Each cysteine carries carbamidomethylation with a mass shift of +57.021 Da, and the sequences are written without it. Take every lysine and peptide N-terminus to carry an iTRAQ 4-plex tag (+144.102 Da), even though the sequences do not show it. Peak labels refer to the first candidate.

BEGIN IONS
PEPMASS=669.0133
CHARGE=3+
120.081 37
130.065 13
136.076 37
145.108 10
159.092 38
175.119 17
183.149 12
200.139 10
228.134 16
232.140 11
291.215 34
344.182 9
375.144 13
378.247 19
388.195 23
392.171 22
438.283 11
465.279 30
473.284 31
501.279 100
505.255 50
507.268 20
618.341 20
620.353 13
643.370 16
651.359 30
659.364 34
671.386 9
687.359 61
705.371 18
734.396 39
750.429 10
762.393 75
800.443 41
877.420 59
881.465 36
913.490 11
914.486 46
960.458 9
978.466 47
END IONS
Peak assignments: 175.119 -> y1 | 232.140 -> y2 | 392.171 -> y3 | 505.255 -> y4 | 618.341 -> y5 | 705.371 -> y6 | 762.393 -> y7 | 877.420 -> y8 | 978.466 -> y9 | 388.195 -> b2 | 501.279 -> b3 | 687.359 -> b4 | 800.443 -> b5 | 914.486 -> b6 | 375.144 -> y3-NH3 | 344.182 -> y6-H2O 2+ | 960.458 -> y9-H2O | 473.284 -> a3 | 659.364 -> a4 | 200.139 -> int. NL-CO | 228.134 -> int. NL | 159.092 -> imm. W | 145.108 -> intact tag
Potential peptides:
- ENLWLNLTDGSILCGR (near certain)
Elemental formula: C84[13C]3H141N24[15N]O27S | Mass error: -2.0 ppm | Share of listed intensity explained: 67% | Backbone bonds with an ion: 14 of 15 | Protein: Ubiquitin carboxyl-terminal hydrolase 5 (Usp5, P56399) | Position in protein: 206-221

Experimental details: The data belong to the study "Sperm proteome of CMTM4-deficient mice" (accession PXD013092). The specimen is from Mus musculus. Sample conditions: material: sperm; itraq mix: Cmtm4 knockout and wild type. Peptides were produced with trypsin as the protease. The instrument in this experiment was Q Exactive.